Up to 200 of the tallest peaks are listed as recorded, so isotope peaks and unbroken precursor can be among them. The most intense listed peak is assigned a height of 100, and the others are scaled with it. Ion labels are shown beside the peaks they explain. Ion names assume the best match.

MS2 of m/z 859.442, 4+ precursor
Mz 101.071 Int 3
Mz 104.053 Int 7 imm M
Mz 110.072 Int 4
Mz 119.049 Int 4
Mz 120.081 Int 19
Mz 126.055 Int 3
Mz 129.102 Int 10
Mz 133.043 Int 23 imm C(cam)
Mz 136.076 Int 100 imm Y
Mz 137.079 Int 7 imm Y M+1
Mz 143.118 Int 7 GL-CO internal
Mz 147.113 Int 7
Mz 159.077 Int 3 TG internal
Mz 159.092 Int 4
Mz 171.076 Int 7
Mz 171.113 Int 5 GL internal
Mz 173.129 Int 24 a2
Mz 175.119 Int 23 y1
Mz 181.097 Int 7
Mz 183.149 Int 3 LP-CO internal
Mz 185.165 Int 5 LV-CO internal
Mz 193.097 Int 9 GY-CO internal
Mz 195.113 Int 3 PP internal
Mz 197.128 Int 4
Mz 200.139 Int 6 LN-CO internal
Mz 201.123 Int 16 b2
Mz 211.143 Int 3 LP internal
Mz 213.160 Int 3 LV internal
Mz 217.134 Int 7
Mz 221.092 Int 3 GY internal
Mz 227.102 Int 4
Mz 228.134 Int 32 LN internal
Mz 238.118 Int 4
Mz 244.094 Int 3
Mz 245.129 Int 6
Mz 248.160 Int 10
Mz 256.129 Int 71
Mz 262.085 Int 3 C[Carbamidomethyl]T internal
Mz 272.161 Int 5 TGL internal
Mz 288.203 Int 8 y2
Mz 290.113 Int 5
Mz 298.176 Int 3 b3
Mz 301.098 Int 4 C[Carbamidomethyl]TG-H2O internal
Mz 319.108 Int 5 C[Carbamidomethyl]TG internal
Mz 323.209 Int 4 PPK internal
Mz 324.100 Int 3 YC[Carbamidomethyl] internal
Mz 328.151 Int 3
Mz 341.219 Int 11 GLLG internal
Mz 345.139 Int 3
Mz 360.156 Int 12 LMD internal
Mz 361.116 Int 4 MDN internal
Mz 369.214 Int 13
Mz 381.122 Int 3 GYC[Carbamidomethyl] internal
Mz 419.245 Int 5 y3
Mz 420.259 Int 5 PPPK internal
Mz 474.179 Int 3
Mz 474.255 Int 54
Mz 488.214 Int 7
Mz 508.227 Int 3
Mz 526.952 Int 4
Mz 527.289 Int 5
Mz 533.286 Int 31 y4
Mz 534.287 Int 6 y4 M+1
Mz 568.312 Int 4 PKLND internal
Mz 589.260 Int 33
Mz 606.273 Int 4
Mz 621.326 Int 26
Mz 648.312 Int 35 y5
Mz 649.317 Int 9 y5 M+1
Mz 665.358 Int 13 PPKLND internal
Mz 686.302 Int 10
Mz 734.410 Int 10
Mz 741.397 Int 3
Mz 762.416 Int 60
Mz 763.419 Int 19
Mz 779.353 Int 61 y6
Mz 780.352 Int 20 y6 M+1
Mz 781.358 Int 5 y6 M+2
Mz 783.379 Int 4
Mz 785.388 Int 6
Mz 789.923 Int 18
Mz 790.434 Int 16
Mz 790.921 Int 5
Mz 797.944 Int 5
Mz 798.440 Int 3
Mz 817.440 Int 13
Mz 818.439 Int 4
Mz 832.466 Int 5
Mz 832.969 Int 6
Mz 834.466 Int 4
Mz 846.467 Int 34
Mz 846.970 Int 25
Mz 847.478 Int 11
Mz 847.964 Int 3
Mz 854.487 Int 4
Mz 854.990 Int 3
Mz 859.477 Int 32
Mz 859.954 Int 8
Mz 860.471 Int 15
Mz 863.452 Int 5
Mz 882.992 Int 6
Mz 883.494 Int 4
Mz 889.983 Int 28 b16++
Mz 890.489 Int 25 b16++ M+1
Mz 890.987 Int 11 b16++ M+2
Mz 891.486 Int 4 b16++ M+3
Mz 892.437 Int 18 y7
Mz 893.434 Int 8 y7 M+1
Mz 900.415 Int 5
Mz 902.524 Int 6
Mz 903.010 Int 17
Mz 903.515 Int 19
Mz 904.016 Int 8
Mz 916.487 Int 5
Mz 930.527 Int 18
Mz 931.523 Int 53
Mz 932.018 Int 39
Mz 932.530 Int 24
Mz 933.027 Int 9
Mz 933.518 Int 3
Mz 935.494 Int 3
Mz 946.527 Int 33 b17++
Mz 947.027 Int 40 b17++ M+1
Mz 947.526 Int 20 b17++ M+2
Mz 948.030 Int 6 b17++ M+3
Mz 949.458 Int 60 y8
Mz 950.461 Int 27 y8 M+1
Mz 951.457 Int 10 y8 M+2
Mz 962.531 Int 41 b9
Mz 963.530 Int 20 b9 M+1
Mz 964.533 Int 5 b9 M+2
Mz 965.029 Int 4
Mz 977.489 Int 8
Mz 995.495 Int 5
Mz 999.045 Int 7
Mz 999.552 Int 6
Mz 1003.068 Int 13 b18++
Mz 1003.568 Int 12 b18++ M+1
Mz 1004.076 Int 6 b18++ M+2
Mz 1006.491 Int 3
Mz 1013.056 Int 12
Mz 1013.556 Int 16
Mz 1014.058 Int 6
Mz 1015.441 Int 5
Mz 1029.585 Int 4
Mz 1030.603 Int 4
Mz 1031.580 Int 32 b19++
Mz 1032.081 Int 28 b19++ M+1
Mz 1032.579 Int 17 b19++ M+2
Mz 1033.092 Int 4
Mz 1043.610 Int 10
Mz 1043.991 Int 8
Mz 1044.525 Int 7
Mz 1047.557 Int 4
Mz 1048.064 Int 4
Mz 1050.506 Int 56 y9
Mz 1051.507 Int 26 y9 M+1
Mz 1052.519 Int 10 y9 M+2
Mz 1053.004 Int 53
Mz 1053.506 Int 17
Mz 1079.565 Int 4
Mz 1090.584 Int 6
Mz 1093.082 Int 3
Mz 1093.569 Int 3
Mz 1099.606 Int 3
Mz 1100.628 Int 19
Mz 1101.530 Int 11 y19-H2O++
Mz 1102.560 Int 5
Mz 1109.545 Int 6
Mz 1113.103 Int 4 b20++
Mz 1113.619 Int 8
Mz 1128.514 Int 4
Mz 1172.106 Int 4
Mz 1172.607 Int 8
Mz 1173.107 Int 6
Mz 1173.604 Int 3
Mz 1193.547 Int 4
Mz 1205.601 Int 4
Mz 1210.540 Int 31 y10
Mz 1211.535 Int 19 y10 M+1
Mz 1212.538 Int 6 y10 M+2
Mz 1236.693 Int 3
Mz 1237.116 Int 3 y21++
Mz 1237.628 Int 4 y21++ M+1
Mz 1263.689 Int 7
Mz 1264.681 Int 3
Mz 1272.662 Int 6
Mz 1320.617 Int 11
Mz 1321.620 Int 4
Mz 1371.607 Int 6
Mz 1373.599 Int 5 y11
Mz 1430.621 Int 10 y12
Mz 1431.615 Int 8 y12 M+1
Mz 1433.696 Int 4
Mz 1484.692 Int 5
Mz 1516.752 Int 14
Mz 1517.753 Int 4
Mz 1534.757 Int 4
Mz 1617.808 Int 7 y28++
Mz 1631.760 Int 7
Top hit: SLPPPKLNDPRLVYMGLLGYC[Carbamidomethyl]TGLMDNMLR [high]
PTMs: carbamidomethylation on C21 | Calculated monoisotopic mass: 3433.7383 Da | Matched intensity: 49% | Cleavages seen: 17 of 29 | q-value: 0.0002 | Observed mass: 3433.739 Da

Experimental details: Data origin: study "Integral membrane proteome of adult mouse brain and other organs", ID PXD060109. The analysed material came from Mus musculus. Sample conditions: genotype: wild type; material: heart; extract: integral membrane fraction (carbonate-extracted); time: adult. The proteins had been digested by trypsin.